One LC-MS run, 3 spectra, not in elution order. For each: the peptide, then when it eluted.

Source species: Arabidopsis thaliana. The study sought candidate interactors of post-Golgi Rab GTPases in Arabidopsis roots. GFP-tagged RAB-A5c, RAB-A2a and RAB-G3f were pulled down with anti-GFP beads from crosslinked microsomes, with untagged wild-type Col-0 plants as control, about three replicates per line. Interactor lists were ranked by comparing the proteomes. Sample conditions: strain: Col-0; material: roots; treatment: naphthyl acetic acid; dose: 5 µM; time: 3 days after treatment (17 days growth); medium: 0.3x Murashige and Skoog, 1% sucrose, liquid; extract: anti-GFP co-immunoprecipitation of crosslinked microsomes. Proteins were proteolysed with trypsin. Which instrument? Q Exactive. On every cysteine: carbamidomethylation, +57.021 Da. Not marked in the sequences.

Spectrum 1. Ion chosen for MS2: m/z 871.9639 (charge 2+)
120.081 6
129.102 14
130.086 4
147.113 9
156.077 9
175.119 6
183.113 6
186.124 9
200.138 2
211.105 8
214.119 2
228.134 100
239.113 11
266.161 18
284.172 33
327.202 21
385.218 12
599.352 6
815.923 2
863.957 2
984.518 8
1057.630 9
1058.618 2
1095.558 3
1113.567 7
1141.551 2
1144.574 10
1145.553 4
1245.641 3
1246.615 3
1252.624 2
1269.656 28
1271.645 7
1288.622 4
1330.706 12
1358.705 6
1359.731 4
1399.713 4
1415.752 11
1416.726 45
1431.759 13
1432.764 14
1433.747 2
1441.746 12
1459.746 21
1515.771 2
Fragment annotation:
y1	147.113
y2	284.172
y3	385.218
y5	599.352
y8	984.518
y9	1113.567
y11	1269.656
y12	1416.726
y13	1515.771
b2	228.134
b3	327.202
b10	1144.574
b12	1358.705
b13	1459.746
y1-H2O	129.102
y1-NH3	130.086
y2-H2O	266.161
y9-H2O	1095.558
y11-NH3	1252.624
y12-NH3	1399.713
b2-NH3	211.105
b13-H2O	1441.746
a2	200.138
a12	1330.706
a13	1431.759
int NV-CO	186.124
int NV	214.119
int TH	239.113
imm F	120.081
a13 M+1	1432.764
Best hit: INVFGVENRDTLTHK (0.99)
tR = 48.7 min

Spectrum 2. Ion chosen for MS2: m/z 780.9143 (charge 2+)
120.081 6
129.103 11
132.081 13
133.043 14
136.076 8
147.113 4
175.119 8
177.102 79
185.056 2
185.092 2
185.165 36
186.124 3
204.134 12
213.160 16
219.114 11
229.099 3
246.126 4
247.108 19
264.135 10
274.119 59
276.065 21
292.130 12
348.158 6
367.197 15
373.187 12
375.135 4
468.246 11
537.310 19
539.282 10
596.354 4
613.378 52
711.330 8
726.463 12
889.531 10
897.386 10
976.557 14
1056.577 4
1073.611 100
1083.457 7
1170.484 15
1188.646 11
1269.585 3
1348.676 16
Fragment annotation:
y1	175.119
y5	613.378
y6	726.463
y7	889.531
y8	976.557
y9	1073.611
y9++	537.310
y10	1188.646
y11	1348.676
b2	213.160
b3	373.187
y5-NH3	596.354
y9-NH3	1056.577
a2	185.165
int PS	185.092
int CD	276.065
int PSY	348.158
int VCD	375.135
imm C(cam)	133.043
imm Y	136.076
Best hit: IVCDPSYLPNKVR (0.99)
tR = 45.7 min

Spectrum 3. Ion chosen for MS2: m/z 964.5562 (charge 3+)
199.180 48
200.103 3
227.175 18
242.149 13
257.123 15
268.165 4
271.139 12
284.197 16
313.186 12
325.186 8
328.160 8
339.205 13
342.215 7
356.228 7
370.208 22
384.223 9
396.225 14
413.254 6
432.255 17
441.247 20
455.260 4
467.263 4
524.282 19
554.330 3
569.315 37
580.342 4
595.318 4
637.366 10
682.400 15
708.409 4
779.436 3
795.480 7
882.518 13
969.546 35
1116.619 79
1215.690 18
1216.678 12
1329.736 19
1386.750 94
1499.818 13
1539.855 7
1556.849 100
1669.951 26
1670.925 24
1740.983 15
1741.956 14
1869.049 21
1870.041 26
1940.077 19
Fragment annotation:
y4	432.255
y5	569.315
y6	682.400
y7	795.480
y8	882.518
y9	969.546
y10	1116.619
y11	1215.690
y12	1329.736
y13	1386.750
y14	1499.818
y15	1556.849
y16	1669.951
y17	1740.983
y19	1869.049
y20	1940.077
b2	227.175
b3	284.197
b7	554.330
y15-NH3	1539.855
b8-H2O	637.366
a2	199.180
int AGA	200.103
int IGA	242.149
int GAGA	257.123
int GNV	271.139
int ALAG	313.186
int IGNV	384.223
y19 M+1	1870.041
Best hit: LIGAGAATIALAGAAIGIGNVFSSLIHSVAR (0.99)
tR = 106.3 min